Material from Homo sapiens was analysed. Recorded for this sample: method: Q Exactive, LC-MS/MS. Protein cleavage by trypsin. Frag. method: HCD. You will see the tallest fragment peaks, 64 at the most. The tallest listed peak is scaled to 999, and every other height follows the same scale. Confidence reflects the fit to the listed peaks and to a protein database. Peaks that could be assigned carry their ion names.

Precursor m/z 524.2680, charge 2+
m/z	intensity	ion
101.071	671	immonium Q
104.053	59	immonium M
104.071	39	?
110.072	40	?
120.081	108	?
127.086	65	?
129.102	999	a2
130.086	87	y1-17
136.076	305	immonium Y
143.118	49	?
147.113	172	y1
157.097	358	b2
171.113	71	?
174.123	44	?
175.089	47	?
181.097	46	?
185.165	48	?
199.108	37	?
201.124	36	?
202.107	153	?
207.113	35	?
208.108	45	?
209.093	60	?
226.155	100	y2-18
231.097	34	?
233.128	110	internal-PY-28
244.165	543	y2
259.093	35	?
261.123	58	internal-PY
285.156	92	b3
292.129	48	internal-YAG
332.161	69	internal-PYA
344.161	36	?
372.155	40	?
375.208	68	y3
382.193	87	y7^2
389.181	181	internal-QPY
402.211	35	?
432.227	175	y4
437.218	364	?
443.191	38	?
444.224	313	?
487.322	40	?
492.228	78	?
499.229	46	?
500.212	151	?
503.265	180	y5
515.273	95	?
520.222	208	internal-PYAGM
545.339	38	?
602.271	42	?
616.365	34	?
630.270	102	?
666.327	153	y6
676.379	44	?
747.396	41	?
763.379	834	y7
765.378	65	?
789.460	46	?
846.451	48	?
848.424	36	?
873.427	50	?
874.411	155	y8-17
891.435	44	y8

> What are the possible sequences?
  GVQPYAGMPK (confidence 0.99)

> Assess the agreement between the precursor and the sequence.
Theoretical m/z 524.2682; mass error -0.4 ppm.

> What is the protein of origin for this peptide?
Amino acid transporter heavy chain SLC3A1 (SLC3A1, Q07837), residues 61 to 70.

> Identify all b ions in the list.
b2 and b3.